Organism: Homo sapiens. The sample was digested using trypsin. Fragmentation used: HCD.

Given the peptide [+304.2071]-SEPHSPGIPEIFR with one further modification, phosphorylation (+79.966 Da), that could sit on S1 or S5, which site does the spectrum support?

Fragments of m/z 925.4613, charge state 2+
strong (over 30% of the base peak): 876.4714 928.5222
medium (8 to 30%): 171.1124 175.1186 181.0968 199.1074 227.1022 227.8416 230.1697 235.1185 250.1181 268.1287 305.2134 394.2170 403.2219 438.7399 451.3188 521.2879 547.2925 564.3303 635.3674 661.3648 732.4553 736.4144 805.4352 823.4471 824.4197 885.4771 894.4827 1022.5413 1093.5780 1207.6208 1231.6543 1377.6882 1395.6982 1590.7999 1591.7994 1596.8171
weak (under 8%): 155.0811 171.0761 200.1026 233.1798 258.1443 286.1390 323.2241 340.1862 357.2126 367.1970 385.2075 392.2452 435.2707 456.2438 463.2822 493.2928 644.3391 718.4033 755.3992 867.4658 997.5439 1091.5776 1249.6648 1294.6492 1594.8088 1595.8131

The modification resides on S5; written in full, [+304.2071]-SEPHS[+79.9663]PGIPEIFR. Looking at b1 at 392.2452, b2 at 521.2879 and b4 at 755.3992, the match is with S5, not with S1.

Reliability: very high, 99%
Peak annotations: y1 = 175.12 | cleaved tag = 305.21 | IPE internal = 340.19 | b1 = 392.25 | y3 = 435.27 | a2 = 493.29 | b2 = 521.29 | y5-NH3 = 644.34 | y5 = 661.36 | b4 = 755.40 | b5-H3PO4 = 824.42 | precursor-H3PO4++ = 876.47 | y8 = 928.52 | y9-H3PO4 = 997.54 | b8-H3PO4 = 1091.58 | y11-H3PO4 = 1231.65